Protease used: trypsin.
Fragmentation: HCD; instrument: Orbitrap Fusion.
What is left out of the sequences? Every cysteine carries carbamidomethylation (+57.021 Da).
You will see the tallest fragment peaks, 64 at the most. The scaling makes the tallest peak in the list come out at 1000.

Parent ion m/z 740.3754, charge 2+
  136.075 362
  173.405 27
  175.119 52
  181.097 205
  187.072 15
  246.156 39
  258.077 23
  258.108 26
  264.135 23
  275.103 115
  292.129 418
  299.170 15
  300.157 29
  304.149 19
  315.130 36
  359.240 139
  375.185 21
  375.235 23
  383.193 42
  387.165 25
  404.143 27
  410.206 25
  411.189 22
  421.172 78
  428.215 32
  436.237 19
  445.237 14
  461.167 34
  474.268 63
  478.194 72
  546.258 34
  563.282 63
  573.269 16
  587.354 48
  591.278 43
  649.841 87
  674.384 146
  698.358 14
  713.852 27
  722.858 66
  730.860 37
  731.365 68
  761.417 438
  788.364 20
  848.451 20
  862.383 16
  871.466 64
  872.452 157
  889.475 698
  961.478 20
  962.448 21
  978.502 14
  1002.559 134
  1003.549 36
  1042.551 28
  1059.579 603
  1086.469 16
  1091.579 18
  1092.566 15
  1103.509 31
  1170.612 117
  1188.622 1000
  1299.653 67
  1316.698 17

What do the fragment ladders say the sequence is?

The precursor at m/z 740.3754 with charge 2+ has a neutral mass of 1478.736 Da.

y series, C-terminal end first, starting from the mass of water plus a proton (19.018):
y1 175.119: +156.101 = R
y2 246.156: +71.037 = A
y3 359.240: +113.084 = L/I
y4 474.268: +115.028 = D
y5 587.354: +113.086 = L/I
y6 674.384: +87.030 = S
y7 761.417: +87.033 = S
y8 889.475: +128.058 = Q
y9 1002.559: +113.084 = L/I
y10 1059.579: +57.020 = G
y11 1188.622: +129.043 = E
Interval from the last y ion to the full peptide (MH+): 291.12 = perhaps Q + Y (order unknown)

Reading the b ions from the N-terminus, with a proton (1.007) as the start:
b2 292.129: +291.122 = perhaps Q + Y (order unknown)
b3 421.172: +129.043 = E
b4 478.194: +57.022 = G
b5 591.278: +113.084 = L/I

The steps fix <291.122>EGLQSSLDLAR, where a mass stands for residues that they leave open. I and L are not distinguished.

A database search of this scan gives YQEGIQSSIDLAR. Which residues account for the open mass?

Gap 291.122 -> YQ (291.122)
Calculated mass 1478.737 Da; observed 1478.736 Da.

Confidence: almost certain, 99%
Peaks accounted for: 136.075 Imm-Y; 175.119 y1; 187.072 EG internal; 246.156 y2; 258.108 QE internal; 264.135 a2; 275.103 b2-NH3; 292.129 b2; 299.170 GIQ internal; 300.157 EGI internal; 315.130 QEG internal; 359.240 y3; 404.143 b3-NH3; 421.172 b3; 428.215 QEGI internal; 436.237 y8-H2O 2+; 445.237 y8 2+; 461.167 b4-NH3; 474.268 y4; 478.194 b4; 563.282 a5; 573.269 b5-H2O; 587.354 y5; 591.278 b5; 649.841 y12-H2O 2+; 674.384 y6; 731.365 precursor-H2O 2+; 761.417 y7; 788.364 b7-H2O; 871.466 y8-H2O; 872.452 y8-NH3; 889.475 y8; 1002.559 y9; 1042.551 y10-NH3; 1059.579 y10; 1103.509 b10-H2O; 1170.612 y11-H2O; 1188.622 y11; 1299.653 y12-NH3